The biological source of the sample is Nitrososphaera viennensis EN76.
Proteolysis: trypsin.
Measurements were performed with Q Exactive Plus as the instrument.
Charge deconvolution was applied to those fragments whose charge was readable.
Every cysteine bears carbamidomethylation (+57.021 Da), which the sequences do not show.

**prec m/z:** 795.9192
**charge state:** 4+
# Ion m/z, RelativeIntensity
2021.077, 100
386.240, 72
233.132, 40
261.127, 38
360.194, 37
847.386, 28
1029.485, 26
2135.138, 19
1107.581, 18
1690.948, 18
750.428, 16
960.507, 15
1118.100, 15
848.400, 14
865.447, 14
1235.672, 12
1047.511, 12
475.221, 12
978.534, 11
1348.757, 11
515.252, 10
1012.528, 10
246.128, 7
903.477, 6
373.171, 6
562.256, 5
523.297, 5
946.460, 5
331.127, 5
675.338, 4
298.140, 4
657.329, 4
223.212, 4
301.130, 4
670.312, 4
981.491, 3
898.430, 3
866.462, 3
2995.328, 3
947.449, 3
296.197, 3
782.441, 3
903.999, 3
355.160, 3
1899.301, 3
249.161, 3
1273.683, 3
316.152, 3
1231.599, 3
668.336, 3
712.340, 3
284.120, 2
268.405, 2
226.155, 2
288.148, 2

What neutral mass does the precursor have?
The calculation (m/z − 1.00728) × 4 returns 3179.648 Da.

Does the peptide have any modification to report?
Yes, specifically oxidation on M1.

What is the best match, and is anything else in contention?
M(ox)LVDSLGDVTITNDGATILKEIDVQHPAAK (almost certain, 99%)

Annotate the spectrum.
233.132 is a2, 261.127 is b2, 296.197 is b3-CH4SO, 298.140 is internal DSL-H2O, 316.152 is internal DSL, 331.127 is internal TND, 360.194 is b3, 373.171 is internal DSLG, 386.240 is y4, 475.221 is b4, 523.297 is y5, 562.256 is b5, 657.329 is b6-H2O, 675.338 is b6, 750.428 is y7, 847.386 is b8, 865.447 is y8, 903.477 is y17 2+, 946.460 is b9, 960.507 is y18 2+, 978.534 is y9, 1029.485 is b10-H2O, 1047.511 is b10, 1107.581 is y10, 1118.100 is y21 2+, 1235.672 is y11, 1348.757 is y12, 1690.948 is y16, 2021.077 is y19

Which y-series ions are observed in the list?
y4, y5, y7, y8, y9, y10, y11, y12, y16, y17, y18, y19 and y21.

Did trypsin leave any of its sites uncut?
It contains 1, located after K20.